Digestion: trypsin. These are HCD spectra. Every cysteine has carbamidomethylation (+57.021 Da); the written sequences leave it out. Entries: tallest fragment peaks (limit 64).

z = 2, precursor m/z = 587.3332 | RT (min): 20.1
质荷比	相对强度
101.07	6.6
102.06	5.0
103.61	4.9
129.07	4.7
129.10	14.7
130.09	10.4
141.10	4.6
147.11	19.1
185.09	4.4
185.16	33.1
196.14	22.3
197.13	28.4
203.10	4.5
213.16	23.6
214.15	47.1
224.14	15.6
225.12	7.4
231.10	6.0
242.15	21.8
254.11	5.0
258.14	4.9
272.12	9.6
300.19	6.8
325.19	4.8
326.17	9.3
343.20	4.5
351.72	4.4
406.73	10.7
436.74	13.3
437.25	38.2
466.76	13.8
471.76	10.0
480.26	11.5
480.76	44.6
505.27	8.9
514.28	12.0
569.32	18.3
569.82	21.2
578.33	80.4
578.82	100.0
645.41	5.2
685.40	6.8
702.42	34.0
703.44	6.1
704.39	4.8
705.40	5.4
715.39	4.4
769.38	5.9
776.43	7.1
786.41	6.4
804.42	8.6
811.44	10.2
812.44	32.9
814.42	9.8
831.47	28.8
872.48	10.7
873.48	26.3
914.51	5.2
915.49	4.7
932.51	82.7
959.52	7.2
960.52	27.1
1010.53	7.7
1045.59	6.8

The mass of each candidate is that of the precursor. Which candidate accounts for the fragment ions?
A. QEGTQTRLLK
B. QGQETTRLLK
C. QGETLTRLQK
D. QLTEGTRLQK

Choose D, QLTEGTRLQK. Series b and y, matched ions: 3 for A, 3 for B, 5 for C and 12 for D.

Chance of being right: 99%
Explained peaks:
101.07 a1
102.06 Imm-E
129.10 y1-H2O
130.09 y1-NH3
147.11 y1
203.10 int TE-CO
214.15 a2
224.14 b2-H2O
225.12 b2-NH3
231.10 int TE
242.15 b2
258.14 y2-NH3
325.19 b3-H2O
326.17 b3-NH3
343.20 b3
351.72 y6 2+
466.76 y8 2+
505.27 b9-H2O 2+
514.28 b9 2+
578.33 p-H2O 2+
578.82 p-NH3 2+
645.41 y5
685.40 y6-NH3
702.42 y6
769.38 b7-NH3
786.41 b7
831.47 y7
914.51 y8-H2O
915.49 y8-NH3
932.51 y8
1010.53 b9-NH3
1045.59 y9